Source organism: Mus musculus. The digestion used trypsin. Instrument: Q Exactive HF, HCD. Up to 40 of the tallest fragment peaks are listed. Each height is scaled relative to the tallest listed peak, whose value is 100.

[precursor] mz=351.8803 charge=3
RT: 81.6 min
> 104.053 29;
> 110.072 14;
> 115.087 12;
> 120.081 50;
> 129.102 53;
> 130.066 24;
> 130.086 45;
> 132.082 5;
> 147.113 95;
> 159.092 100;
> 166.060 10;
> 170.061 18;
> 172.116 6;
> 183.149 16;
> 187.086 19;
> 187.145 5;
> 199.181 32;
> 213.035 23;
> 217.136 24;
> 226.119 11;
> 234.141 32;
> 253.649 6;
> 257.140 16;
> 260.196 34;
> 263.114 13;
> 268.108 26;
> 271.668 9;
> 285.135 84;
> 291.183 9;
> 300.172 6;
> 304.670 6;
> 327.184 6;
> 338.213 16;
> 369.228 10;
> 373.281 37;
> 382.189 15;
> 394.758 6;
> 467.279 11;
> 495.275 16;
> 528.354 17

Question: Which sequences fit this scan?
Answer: FHPLWLIK (confidence 0.99)

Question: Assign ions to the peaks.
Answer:
147.113,y1
260.196,y2
373.281,y3
187.145,y3++
285.135,b2
382.189,b3
495.275,b4
129.102,y1-H2O
130.086,y1-NH3
271.668,y4-NH3++
257.140,a2
467.279,a4
300.172,internal-LW
110.072,immonium H
120.081,immonium F
159.092,immonium W

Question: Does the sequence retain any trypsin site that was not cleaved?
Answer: No missed cleavages.

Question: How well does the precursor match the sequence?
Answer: m/z (calc) = 351.8797; error = +1.8 ppm.